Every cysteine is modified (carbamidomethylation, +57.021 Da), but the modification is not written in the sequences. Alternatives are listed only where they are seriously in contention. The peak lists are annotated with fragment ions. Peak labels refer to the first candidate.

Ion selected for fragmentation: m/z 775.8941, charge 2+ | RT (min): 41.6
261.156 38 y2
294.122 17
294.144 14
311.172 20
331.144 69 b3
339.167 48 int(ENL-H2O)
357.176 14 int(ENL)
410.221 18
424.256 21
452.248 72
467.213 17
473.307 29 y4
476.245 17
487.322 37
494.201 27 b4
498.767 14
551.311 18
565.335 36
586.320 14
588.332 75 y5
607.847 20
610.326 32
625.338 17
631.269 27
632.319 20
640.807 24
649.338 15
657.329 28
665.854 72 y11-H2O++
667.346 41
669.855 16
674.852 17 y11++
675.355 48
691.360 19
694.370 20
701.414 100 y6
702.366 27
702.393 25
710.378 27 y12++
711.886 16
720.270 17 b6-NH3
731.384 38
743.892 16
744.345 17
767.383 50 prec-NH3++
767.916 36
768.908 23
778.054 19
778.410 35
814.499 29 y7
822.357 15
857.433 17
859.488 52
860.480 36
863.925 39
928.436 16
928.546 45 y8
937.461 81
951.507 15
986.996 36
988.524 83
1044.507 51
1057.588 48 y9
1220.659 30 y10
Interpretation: MAQYENLLDVLNK, confident, 99%
Formula: C68H111N17O22S; Calculated monoisotopic mass: 1549.7810 Da; Share of listed intensity explained: 35%; Cleavages seen: 10 of 12; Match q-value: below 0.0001; Order taken from the database: V10-L11, N12-K13

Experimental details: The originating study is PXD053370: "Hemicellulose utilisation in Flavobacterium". The sample was prepared from Flavobacterium sp. F52. The sample: strain: DSM2064 (UW101); material: whole cells; medium: minimal A medium with glucose. Proteolysis was carried out with trypsin. Spectra were acquired on Orbitrap Fusion.